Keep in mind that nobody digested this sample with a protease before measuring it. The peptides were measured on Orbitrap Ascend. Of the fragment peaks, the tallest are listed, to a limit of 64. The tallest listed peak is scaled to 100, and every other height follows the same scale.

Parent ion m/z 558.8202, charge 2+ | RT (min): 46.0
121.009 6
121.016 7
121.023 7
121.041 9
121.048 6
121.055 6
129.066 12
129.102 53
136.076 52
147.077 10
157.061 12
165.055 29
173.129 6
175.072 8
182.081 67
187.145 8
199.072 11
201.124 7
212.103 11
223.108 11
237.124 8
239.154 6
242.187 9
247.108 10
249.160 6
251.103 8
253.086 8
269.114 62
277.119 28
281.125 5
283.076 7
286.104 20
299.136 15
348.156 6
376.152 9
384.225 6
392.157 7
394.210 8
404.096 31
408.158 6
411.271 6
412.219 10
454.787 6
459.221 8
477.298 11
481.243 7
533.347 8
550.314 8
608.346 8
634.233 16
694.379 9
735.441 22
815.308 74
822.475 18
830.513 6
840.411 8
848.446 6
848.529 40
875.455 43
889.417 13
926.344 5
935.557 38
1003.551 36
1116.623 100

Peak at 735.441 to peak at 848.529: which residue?
The gap is 113.088, which matches leucine or isoleucine (L/I), residue mass 113.084.

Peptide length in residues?
It has 9 residues.

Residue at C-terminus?
Tyrosine, symbol Y.

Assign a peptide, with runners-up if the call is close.
IKKYTTLSY
Conf.: 99%

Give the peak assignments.
y1 at 182.081, y2 at 269.114, y7 at 875.455, y8 at 1003.551, b2 at 242.187, b4 at 533.347, b6 at 735.441, b7 at 848.529, b8 at 935.557, y2-H2O at 251.103, b7-H2O at 830.513, imm(Y) at 136.076

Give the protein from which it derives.
AP2-associated protein kinase 1 (AAK1, Q2M2I8), residues 217 to 225; number of other genes with the same peptide: 1.

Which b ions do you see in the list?
b2, b4, b6, b7 and b8.

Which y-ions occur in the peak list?
y1, y2, y7 and y8.